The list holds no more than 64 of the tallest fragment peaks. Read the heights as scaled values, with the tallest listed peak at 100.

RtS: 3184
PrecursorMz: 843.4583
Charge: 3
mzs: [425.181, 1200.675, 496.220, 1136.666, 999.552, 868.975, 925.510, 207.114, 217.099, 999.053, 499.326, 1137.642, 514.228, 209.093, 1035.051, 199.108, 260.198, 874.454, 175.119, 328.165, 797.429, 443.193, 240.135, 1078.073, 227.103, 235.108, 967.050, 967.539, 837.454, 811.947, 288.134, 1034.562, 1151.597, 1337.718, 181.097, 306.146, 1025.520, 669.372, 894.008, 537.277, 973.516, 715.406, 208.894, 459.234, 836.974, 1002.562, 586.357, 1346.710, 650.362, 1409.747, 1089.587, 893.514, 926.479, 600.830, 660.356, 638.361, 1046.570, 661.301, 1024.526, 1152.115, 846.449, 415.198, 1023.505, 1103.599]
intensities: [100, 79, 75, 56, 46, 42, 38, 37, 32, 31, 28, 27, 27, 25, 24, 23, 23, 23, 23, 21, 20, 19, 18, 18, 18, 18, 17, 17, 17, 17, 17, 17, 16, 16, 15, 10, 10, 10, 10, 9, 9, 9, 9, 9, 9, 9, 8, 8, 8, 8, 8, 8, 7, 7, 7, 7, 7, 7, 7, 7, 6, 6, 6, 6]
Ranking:
1. EPFSAFINTLAHPSAVM(ox)ISPAALK, fairly high
Modified residues: oxidation on M17
Monoisotopic mass: 2527.3145 Da
Precursor mass error: +15.3 ppm
Bond coverage: 13 of 23
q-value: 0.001
Order not fixed by the main ion series: E1-P2, T9-A11, S14-I18, P20-A22, L23-K24
Peak labels: y12 = 1200.675, y12-CH4SO = 1136.666, y10-NH3 = 999.552, y17++ = 868.975, y18++ = 925.510, int. FS-CO = 207.114, y19++ = 999.053, y5 = 499.326, b5-H2O = 514.228, b2-H2O = 209.093, a2 = 199.108, y2 = 260.198, b4-H2O = 443.193, int. PAA = 240.135, y21++ = 1078.073, b2 = 227.103, int. FS = 235.108, y19-CH4SO++ = 967.050, prec-H2O+++ = 837.454, y16++ = 811.947, int. FSA-H2O = 288.134, y20++ = 1034.562, y22++ = 1151.597, y13 = 1337.718, int. FSA = 306.146, y13++ = 669.372, y18-CH4SO++ 13C = 894.008, y17-CH4SO++ = 836.974, y20-CH4SO++ = 1002.562, y6 = 586.357, y18-CH4SO++ = 893.514, y12++ = 600.830, y13-H2O++ = 660.356, b6-H2O = 661.301, y11 = 1103.599

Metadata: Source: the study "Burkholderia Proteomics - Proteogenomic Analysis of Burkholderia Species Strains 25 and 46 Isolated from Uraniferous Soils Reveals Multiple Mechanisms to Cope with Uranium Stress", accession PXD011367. Material from Burkholderia sp. H5.7(2011) was analysed. The sample: strain: SRS-46; genome: SAMN08567954; material: cells; treatment: untreated (no uranium); dose: 0 µM uranium; time: 1 day; medium: 4 M medium with 0.04% yeast extract. The protein sample was treated with trypsin for digestion. Tandem mass spectra were obtained on Q Exactive.